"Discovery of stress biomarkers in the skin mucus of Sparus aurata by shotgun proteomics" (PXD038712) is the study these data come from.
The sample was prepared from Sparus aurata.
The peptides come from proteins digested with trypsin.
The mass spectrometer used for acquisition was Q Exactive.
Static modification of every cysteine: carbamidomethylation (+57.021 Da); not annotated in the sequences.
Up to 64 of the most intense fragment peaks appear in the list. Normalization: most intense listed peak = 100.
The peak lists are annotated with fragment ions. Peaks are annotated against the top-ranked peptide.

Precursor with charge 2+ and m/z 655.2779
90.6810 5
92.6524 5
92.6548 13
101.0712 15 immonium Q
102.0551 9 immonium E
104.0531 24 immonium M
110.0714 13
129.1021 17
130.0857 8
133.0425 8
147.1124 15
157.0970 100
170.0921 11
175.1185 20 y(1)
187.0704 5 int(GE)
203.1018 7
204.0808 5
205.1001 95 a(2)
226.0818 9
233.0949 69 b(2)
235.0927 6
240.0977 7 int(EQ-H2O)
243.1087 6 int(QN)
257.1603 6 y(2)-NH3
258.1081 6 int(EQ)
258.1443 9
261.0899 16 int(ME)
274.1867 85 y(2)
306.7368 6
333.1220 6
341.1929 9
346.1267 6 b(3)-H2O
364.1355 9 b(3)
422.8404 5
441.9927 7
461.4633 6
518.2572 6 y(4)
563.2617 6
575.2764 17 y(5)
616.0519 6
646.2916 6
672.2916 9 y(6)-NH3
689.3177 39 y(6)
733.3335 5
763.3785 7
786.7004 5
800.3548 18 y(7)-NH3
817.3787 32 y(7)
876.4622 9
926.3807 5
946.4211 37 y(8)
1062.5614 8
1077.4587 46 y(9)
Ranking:
1) TMMEQNGEDVR, probability 99%
Modifications: none
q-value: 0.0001
Protein match: Apolipoprotein Eb (apoeb, A0A2R2UKZ3)
Location: 129-139
Residues the ladder does not order: T1-M2, E8-D9